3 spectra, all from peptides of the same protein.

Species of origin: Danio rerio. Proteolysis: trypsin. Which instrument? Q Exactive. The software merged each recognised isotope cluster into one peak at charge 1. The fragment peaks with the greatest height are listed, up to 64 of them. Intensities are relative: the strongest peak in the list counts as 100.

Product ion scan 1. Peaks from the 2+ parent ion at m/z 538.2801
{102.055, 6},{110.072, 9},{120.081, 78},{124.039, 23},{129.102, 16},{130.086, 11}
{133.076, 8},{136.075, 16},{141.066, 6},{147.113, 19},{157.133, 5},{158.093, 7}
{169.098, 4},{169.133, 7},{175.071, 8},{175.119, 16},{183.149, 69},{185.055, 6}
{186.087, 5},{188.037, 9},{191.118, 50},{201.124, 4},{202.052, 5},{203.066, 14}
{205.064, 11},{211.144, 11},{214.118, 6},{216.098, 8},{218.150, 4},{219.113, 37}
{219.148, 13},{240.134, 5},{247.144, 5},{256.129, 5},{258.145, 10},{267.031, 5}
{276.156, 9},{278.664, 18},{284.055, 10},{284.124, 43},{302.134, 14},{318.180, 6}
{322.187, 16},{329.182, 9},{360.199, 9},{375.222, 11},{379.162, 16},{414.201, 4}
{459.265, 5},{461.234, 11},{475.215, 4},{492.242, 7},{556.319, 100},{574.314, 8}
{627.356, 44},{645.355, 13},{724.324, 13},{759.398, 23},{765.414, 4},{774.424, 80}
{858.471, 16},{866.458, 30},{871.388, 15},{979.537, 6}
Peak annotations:
y1	175.119
y4	360.199
y5	459.265
y6	556.319
y6^2	278.664
y7	627.356
y8	774.424
b2	203.066
b3	302.134
y1-NH3	158.093
b2-H2O	185.055
b3-H2O	284.124
a2	175.071
internal AP	169.098
internal GGA	186.087
internal FA-CO	191.118
internal VGG	214.118
internal FA	219.113
internal VF-CO	219.148
internal VF	247.144
internal VFA	318.180
immonium F	120.081
Peptide matches:
1. DSVFAPVGGAR, confident, 99%

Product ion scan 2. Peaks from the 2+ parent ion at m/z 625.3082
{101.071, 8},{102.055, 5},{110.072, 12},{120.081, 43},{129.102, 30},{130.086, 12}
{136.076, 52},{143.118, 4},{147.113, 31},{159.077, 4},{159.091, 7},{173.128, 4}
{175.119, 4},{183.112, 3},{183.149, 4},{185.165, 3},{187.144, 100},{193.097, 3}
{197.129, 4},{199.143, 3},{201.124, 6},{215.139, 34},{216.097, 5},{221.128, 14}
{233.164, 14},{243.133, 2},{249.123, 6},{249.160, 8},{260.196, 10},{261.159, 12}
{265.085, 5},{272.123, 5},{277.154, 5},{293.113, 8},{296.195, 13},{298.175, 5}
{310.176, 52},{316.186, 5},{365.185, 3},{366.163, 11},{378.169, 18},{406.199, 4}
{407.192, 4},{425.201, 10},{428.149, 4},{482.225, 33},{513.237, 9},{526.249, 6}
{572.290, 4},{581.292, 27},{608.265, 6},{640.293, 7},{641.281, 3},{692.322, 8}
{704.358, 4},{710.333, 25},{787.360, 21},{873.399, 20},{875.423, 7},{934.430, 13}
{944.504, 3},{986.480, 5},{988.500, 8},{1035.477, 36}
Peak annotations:
y1	147.113
y2	310.176
y3	425.201
y4	526.249
y5	640.293
y6	787.360
y7	934.430
y8	1035.477
b2	215.139
b3	316.186
y1-H2O	129.102
y1-NH3	130.086
y3-H2O	407.192
b2-H2O	197.129
b3-H2O	298.175
a2	187.144
internal NT	216.097
internal TF-CO	221.128
internal TF	249.123
immonium F	120.081
immonium Y	136.076
Peptide matches:
1. TLTFFNTDYK, confident, 99%

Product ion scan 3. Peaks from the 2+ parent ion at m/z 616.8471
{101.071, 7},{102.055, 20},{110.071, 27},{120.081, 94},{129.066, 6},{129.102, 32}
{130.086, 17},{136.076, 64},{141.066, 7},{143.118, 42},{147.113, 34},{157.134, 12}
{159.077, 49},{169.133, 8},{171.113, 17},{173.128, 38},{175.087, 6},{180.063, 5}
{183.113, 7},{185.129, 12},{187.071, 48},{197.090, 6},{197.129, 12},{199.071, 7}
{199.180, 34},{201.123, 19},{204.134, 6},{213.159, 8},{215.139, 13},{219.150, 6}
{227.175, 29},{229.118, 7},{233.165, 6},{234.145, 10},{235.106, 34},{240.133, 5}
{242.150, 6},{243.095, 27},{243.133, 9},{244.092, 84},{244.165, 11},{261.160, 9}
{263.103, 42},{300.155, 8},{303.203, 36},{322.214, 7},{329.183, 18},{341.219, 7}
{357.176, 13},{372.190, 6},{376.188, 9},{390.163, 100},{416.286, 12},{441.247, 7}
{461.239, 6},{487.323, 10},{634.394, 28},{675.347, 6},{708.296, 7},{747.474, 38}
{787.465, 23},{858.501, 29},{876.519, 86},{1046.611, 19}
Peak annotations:
y1	147.113
y3	303.203
y4	416.286
y5	487.323
y6	634.394
y7	747.474
y8	876.519
b2	187.071
b3	244.092
b4	357.176
y1-H2O	129.102
y1-NH3	130.086
y8-H2O	858.501
a2	159.077
a4	329.183
internal AG-CO	101.071
internal AG	129.066
internal GI-CO	143.118
internal AI-CO	157.134
internal GI	171.113
internal AI	185.129
internal IE-CO	215.139
internal LF-CO	233.165
internal AGI	242.150
internal IE	243.133
internal LF	261.160
internal GIE	300.155
internal AIGV	341.219
internal ELFA	461.239
immonium E	102.055
immonium F	120.081
Peptide matches:
1. DAGIELFAIGVK, confident, 99%

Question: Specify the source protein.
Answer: Collagen alpha-1(XIV) chain isoform X4 (col14a1b, A0AC58HZE6).